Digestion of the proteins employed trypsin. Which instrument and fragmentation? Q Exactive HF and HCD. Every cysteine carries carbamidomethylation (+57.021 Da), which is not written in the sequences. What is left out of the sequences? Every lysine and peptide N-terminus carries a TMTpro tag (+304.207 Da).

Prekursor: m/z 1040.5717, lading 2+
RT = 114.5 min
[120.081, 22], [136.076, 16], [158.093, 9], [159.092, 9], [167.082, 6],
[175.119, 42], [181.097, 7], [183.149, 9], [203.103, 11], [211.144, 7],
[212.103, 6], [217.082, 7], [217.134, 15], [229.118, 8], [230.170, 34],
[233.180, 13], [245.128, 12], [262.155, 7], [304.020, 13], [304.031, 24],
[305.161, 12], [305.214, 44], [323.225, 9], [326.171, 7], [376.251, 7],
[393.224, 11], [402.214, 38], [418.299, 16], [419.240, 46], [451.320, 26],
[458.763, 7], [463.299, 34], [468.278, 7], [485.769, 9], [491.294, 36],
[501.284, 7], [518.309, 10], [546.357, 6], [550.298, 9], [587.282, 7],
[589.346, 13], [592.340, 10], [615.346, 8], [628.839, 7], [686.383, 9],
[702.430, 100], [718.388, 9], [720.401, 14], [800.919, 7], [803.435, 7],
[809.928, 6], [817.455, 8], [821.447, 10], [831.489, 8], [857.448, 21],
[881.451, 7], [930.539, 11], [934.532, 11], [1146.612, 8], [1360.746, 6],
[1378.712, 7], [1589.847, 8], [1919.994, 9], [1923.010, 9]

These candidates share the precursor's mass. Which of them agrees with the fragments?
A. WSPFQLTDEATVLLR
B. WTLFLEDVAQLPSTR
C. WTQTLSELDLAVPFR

Option C, WTQTLSELDLAVPFR.

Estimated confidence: confident, 99%
Peaks accounted for: 120.081 is imm. F | 158.093 is y1-NH3 | 159.092 is imm. W | 175.119 is y1 | 217.082 is int(SE) | 217.134 is int(PF-CO) | 229.118 is int(LD) | 245.128 is int(PF) | 305.161 is y2-NH3 | 305.214 is intact tag | 402.214 is y3-NH3 | 419.240 is y3 | 463.299 is a1 | 491.294 is b1 | 501.284 is y4-NH3 | 518.309 is y4 | 589.346 is y5 | 592.340 is b2 | 702.430 is y6 | 720.401 is b3 | 803.435 is b4-H2O | 817.455 is y7 | 821.447 is b4 | 930.539 is y8 | 934.532 is b5 | 1146.612 is y10 | 1360.746 is y12 | 1378.712 is b9 | 1589.847 is y14